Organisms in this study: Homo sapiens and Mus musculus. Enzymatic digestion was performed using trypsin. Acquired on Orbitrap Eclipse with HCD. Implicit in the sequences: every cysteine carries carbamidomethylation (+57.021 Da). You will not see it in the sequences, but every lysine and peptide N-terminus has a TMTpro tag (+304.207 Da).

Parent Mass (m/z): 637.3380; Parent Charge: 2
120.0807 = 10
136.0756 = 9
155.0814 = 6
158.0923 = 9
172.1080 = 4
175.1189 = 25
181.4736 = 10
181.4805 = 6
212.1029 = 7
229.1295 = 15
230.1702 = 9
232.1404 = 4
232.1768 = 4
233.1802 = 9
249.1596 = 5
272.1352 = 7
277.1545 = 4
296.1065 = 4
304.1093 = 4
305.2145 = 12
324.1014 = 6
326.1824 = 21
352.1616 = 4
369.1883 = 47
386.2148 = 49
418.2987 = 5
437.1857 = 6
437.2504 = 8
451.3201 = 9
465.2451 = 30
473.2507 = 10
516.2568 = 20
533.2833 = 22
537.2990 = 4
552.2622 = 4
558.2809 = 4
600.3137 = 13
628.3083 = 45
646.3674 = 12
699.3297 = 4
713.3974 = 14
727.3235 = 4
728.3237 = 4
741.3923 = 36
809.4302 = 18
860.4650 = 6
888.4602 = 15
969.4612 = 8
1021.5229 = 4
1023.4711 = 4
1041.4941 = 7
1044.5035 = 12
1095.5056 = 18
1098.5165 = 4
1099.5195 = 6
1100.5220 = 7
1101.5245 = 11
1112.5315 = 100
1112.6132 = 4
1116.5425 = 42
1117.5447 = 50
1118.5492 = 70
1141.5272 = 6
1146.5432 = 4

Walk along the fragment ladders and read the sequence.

Charge 2+ and m/z 637.3380 put the neutral mass of the precursor at 1272.661 Da.

Here is the y series, read from the C-terminus and starting from water plus a proton (19.018):
y1 175.1189: +156.1011 = R
y2 232.1404: +57.0215 = G
y4 386.2148: +154.0744 = a gap consistent with G + P
y5 533.2833: +147.0685 = F
y6 646.3674: +113.0841 = L/I
y7 809.4302: +163.0628 = Y
What remains between the final y ion and the whole peptide (MH+)? 464.24 = C(+57.02) with the terminal +304.21

b series, reading in from the N-terminus, initial value a proton (1.007):
b1 465.2451: +464.2378 = C(+57.02) with the terminal +304.21
b2 628.3083: +163.0632 = Y
b3 741.3923: +113.0840 = L/I
b4 888.4602: +147.0679 = F

Putting the steps together: CYLF[154.0744 Da]GR. This is not a full sequence. L = Leu or Ile.

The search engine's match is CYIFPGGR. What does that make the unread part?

PG weighs 154.074, for the gap of 154.0744.
Whole peptide: calculated 1272.661 Da, measured 1272.661.

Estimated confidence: almost certain
Ion assignments: 120.0807 immonium F, 136.0756 immonium Y, 155.0814 int(PG), 158.0923 y1-NH3, 175.1189 y1, 212.1029 int(PGG), 232.1404 y2, 249.1596 int(YI-CO), 272.1352 y3-NH3, 277.1545 int(YI), 305.2145 cleaved tag, 369.1883 y4-NH3, 386.2148 y4, 437.2504 a1, 465.2451 b1, 516.2568 y5-NH3, 533.2833 y5, 600.3137 a2, 628.3083 b2, 646.3674 y6, 713.3974 a3, 741.3923 b3, 809.4302 y7, 860.4650 a4, 888.4602 b4